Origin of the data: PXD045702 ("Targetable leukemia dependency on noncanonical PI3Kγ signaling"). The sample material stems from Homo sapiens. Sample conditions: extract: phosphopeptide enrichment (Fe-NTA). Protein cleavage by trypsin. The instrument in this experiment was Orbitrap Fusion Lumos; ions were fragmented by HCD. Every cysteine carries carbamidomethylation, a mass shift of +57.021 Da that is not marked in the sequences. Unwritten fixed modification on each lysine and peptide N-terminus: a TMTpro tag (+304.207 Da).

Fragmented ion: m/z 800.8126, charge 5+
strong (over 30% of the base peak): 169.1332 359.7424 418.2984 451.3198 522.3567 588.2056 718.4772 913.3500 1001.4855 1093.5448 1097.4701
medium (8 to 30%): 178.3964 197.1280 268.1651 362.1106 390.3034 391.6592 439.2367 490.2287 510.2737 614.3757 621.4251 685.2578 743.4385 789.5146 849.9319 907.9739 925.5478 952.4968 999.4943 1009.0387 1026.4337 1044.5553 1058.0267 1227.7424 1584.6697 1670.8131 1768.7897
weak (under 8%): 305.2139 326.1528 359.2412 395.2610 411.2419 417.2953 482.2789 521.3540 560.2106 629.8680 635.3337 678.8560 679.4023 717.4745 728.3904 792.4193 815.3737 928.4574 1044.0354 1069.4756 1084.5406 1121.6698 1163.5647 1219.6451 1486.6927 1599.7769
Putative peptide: IPPMLS[+79.9663]PVHVQDSTDLAPPS[+79.9663]PEPPMLAPVAK
How sure: secure
Chemical formula: C162[13C]14H287N37[15N]4O55P2S2; Mass error: +1.9 ppm; Explained intensity: 78%; Protein match: Transcription initiation factor TFIID subunit 3 (TAF3, Q5VWG9); Observed mass: 3999.027 Da
Annotated peaks: {"y1": 451.3198, "y2": 522.3567, "y3": 621.4251, "y4": 718.4772, "y4^2+": 359.7424, "y5": 789.5146, "y5^2+": 395.2610, "y9": 1227.7424, "y9^2+": 614.3757, "y14^2+": 907.9739, "b1": 418.2984, "b4": 743.4385, "b8": 1219.6451, "b9^2+": 678.8560, "b10^2+": 728.3904, "b11^2+": 792.4193, "b12^2+": 849.9319, "b15^2+": 1001.4855, "b16^2+": 1058.0267, "b17^2+": 1093.5448, "b6-98": 925.5478, "b8-98": 1121.6698, "b9-98^2+": 629.8680, "b10-98^2+": 679.4023, "b15-98^2+": 952.4968, "b16-98^2+": 1009.0387, "b17-98^2+": 1044.5553, "b17-18^2+": 1084.5406, "a1": 390.3034, "int PV-28": 169.1332, "int PV": 197.1280, "int APV": 268.1651, "int PPM": 326.1528, "int PPS[+79.9663]": 362.1106, "int PPML": 439.2367, "int PPMLA": 510.2737, "int PPS[+79.9663]PE": 588.2056, "int PPS[+79.9663]PEP": 685.2578, "whole tag": 305.2139}